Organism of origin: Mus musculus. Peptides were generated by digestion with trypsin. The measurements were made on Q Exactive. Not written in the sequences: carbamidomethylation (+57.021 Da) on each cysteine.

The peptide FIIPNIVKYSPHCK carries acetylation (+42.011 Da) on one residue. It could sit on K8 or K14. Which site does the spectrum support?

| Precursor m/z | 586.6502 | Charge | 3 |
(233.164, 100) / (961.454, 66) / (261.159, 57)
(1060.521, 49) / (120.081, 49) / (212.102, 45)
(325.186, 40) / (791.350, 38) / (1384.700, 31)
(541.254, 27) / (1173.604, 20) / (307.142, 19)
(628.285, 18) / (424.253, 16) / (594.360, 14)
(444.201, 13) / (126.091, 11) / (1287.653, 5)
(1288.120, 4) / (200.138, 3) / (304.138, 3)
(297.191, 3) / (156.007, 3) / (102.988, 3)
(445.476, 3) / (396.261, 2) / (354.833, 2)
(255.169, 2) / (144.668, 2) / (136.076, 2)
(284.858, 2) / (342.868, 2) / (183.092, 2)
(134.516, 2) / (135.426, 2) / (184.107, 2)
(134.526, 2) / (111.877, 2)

K8 fits y2 at 307.142, y4 at 541.254 and y6 at 791.350; the alternative, K14, fails to. Site assignment: K8 (FIIPNIVK[Acetyl]YSPHCK).

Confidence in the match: 0.99
Fragment assignments: y2 at 307.142 | y3 at 444.201 | y4 at 541.254 | y5 at 628.285 | y6 at 791.350 | y7 at 961.454 | y8 at 1060.521 | y9 at 1173.604 | y10 at 1287.653 | y11 at 1384.700 | b2 at 261.159 | a2 at 233.164 | int. PN-28 at 184.107 | int. PN at 212.102 | int. IPN at 325.186 | int. PNIV at 424.253 | int. PNIVK[Acetyl] at 594.360 | imm(F) at 120.081 | imm(K(ac)-17) at 126.091 | imm(Y) at 136.076